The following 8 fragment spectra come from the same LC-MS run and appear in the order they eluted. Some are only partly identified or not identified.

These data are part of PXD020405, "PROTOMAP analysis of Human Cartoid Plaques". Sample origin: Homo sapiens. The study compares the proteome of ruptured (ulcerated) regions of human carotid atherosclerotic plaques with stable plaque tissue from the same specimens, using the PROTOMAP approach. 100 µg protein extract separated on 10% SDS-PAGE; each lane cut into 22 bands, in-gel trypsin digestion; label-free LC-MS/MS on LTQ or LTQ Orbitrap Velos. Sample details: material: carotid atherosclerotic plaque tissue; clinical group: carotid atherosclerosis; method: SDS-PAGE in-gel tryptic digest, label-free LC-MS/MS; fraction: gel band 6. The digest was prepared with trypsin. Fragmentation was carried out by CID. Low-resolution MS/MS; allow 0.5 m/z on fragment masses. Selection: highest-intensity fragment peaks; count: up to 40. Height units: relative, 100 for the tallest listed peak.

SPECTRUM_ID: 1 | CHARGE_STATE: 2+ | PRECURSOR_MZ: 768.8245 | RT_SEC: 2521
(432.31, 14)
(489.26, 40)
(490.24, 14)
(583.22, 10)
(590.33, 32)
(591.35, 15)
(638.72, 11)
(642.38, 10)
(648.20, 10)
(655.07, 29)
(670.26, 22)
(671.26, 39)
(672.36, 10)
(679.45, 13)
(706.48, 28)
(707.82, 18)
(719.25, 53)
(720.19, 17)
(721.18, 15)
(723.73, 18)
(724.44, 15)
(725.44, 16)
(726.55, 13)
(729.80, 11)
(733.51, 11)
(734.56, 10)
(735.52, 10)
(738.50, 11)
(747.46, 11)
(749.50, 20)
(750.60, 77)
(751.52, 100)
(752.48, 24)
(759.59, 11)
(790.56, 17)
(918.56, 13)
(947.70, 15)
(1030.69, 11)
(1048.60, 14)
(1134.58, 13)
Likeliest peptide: E[+14.0157]VC[+57.0215]SEQAETGPC[+57.0215]R
Certainty: likely
Next best: EVC[+57.0215]SE[+14.0157]QAETGPC[+57.0215]R (unlikely)
The peaks do not settle the modification site.
Assignments for the first candidate: y6 (719.25) | y4 (489.26) | y5 (590.33) | y7 (790.56) | y6 isotope (720.19) | y3 (432.31) | b9 (1048.60) | y10 (1134.58) | y8 (918.56) | b6 (747.46)

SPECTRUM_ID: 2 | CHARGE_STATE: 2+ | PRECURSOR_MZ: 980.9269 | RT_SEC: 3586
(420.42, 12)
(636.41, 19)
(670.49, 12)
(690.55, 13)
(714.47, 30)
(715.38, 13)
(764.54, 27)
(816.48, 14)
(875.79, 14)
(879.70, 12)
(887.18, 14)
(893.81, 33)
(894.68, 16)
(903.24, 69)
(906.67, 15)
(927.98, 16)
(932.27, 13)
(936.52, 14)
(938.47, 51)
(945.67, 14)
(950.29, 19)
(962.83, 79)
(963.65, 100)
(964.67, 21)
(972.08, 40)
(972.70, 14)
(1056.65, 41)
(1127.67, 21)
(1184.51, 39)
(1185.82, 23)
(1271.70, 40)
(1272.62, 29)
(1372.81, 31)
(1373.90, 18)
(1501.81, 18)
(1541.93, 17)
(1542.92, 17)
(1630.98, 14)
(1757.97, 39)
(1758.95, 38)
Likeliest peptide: GVC[+71.0371]EETSGAYEKTDTDGK
Certainty: probable
Next best: nothing close
Assignments: y16++ (903.24) | y9 (1056.65) | precursor-H2O++ (972.08) | y12 (1271.70) | y11 (1184.51) | b16 (1757.97) | b16 isotope (1758.95) | y13 (1372.81) | y12 isotope (1272.62) | y7 (764.54) | y10 (1127.67) | y6 (636.41) | y14 (1501.81) | y13 isotope (1373.90) | b14 isotope (1542.92) | b14 (1541.93) | b8-H2O (816.48) | y15 (1630.98) | b6 (690.55) | y4 (420.42) | b16++ (879.70)

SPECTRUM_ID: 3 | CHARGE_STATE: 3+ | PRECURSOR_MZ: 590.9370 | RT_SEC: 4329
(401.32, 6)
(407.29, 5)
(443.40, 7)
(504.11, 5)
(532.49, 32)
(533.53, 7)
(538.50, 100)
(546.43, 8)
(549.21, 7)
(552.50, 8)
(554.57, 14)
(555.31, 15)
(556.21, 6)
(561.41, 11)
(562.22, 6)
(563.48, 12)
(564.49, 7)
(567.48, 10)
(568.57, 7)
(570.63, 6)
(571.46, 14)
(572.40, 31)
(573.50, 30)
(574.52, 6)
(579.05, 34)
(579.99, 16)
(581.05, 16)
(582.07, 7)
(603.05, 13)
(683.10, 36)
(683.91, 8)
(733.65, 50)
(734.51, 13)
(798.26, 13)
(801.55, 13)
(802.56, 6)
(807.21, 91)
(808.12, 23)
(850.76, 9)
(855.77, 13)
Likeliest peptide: ASFTC[+57.0215]TC[+71.0371]KPGWQGEK
Certainty: likely
Next best: nothing close
Assignments: y13+++ (538.50) | y13++ (807.21) | y12++ (733.65) | y11++ (683.10) | y10++ (603.05) | y7 (801.55) | y14+++ or b5 (567.48) | y14++ (850.76) | y9++ (552.50) | b5-H2O (549.21) | y7++ (401.32) | y7 isotope (802.56) | b4 (407.29)

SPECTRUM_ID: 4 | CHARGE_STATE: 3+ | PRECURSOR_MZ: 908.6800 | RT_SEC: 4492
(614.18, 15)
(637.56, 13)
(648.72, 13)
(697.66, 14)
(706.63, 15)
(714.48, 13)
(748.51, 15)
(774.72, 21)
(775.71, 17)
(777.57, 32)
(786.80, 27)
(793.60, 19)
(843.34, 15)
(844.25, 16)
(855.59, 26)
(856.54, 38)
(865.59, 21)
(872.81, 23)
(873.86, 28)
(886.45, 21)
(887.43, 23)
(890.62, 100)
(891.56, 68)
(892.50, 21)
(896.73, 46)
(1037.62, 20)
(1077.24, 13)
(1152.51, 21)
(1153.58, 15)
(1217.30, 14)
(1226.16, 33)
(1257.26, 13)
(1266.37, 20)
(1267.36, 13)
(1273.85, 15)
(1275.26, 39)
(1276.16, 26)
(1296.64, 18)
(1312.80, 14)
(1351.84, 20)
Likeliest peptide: HLVC[+57.0215]N[+0.9840]GDQDC[+57.0215]LDGSDEDDC[+57.0215]EDVR
Certainty: unlikely
Next best: HLVC[+57.0215]NGDQDC[+57.0215]LDGSDEDDC[+57.0215]EDVR at M+1 (unlikely)
Assignments for the first candidate: b21++ (1226.16) | y9 (1152.51) | y8 (1037.62) | y6 (793.60) | y11 (1296.64) | y9 isotope (1153.58) | b21-H2O++ (1217.30)

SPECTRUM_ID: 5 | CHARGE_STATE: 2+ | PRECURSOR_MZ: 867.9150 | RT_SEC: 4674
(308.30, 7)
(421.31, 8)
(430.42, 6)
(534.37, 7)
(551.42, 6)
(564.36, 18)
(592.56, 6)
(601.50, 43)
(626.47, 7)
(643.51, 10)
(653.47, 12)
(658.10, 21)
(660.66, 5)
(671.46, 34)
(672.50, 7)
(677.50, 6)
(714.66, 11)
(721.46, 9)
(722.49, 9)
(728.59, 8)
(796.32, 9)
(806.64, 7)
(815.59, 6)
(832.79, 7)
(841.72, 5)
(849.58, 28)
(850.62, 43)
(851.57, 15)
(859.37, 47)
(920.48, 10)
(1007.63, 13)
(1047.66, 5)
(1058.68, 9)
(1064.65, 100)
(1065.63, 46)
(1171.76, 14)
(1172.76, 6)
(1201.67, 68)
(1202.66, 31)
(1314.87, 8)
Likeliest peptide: SGYLLHGSNEITC[+71.0371]NR
Certainty: likely
Next best: nothing close
Assignments: y9 (1064.65) | y10 (1201.67) | precursor-H2O++ (859.37) | y9 isotope (1065.63) | y10++ (601.50) | b6 (671.46) | y10 isotope (1202.66) | y11++ (658.10) | y4 (564.36) | b11 (1171.76) | y8 (1007.63) | b6-H2O (653.47) | y12++ (714.66) | a6 (643.51) | y7 (920.48) | y13++ (796.32) | b10 (1058.68) | b4 (421.31) | y11 (1314.87) | b7 (728.59) | b6 isotope (672.50) | b3 (308.30) | y6 (806.64) | b5 (534.37) | y10-H2O++ (592.56) | b11 isotope (1172.76) | y5 (677.50) | b8 (815.59) | y9-NH3 (1047.66)

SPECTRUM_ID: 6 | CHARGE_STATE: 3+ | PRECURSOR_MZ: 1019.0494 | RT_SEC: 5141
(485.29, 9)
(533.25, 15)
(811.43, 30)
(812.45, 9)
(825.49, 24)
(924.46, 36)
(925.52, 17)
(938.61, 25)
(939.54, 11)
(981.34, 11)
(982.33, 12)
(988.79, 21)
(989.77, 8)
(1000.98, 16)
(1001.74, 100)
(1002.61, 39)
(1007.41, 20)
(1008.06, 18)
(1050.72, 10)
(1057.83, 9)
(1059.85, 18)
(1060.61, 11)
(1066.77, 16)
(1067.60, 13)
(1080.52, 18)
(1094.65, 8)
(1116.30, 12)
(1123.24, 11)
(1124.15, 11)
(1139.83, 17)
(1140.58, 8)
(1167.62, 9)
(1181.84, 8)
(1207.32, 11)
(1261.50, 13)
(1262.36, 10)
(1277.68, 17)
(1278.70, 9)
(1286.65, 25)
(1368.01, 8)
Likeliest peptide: VNDGVC[+57.0215]DC[+57.0215]C[+57.0215]DGTDEYNSGVIC[+71.0371]ENTC[+57.0215]K
Certainty: unlikely
Next best: nothing close
Assignments: y7 (938.61) | y6 (825.49) | y17++ (988.79) | b19++ or y18-H2O++ (1059.85) | b9 (1080.52) | b18-H2O++ (1000.98) | b20++ (1116.30) | y7 isotope (939.54) | b17++ (981.34) | b19-H2O++ (1050.72) | b5 (485.29) | y9 (1094.65) | y10 (1181.84)

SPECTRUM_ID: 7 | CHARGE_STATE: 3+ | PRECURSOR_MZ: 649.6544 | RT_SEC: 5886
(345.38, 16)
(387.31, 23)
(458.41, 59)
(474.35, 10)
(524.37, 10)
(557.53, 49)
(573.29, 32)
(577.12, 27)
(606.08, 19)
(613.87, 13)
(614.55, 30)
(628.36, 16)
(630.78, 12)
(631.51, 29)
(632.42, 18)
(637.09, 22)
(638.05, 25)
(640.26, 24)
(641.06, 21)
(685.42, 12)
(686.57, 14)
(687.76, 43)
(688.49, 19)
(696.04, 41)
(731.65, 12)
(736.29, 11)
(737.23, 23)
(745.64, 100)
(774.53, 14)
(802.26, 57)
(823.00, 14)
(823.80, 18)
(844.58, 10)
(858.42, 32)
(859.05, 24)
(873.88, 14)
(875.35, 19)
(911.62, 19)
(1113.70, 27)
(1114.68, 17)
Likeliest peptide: VVSGMVNC[+71.0371]NDDQGVLLGR
Certainty: unlikely
Next best: nothing close
Assignments: b14++ (745.64) | y4 (458.41) | b15++ (802.26) | y5 (557.53) | y12++ (687.76) | b13++ (696.04) | b16++ (858.42) | b6 (573.29) | y6 (614.55) | y16++ (875.35) | y3 (345.38) | y11++ (630.78) | b5 (474.35) | b8-NH3 (844.58)

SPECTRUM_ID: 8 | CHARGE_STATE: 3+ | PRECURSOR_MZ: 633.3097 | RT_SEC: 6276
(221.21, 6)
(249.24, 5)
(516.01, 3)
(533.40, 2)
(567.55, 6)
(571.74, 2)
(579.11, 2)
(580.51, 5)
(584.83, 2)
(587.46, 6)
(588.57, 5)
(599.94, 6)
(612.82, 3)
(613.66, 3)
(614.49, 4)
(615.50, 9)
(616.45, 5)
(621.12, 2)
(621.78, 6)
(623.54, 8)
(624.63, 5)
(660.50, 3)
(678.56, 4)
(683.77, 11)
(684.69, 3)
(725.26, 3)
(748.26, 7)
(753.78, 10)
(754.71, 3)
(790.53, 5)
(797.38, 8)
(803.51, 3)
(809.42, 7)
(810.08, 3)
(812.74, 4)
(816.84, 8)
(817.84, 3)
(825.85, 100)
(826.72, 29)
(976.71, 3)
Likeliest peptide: TFGSGEADC[+71.0371]GLRPLFEK
Certainty: unlikely
Next best: nothing close
Assignments: y15++ (825.85) | y13++ (753.78) | y15-H2O++ or y15-NH3++ (816.84) | y9++ (567.55) | a2 (221.21) | b2 (249.24) | y11++ (660.50) | b6 (579.11)